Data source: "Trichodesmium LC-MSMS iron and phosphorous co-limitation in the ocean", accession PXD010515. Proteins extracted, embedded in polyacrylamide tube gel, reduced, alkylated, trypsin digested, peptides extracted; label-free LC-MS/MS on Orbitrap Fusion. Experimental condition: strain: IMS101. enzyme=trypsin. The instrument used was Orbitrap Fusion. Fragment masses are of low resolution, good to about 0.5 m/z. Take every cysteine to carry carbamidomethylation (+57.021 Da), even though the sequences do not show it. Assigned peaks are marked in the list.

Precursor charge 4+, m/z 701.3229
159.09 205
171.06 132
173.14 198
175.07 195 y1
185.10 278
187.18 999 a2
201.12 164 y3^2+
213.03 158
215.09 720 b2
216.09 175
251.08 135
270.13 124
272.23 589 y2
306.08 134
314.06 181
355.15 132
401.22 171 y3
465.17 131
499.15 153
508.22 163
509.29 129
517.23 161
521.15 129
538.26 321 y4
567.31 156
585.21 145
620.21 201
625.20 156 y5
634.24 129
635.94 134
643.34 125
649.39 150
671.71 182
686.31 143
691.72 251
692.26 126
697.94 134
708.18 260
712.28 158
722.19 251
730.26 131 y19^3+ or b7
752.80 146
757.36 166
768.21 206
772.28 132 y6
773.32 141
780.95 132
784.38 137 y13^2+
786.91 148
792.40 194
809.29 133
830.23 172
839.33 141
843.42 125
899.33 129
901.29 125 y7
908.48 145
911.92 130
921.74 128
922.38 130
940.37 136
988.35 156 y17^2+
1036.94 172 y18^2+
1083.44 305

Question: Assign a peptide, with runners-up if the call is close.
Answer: TLVLSTDPAHSLADSFDMEM(ox)SHEPR
Certainty: fairly high, 85%
Other candidates: TLVLSTDPAHSLADSFDM(ox)EMSHEPR - very low, 15%
Same sequence; the site is what is uncertain.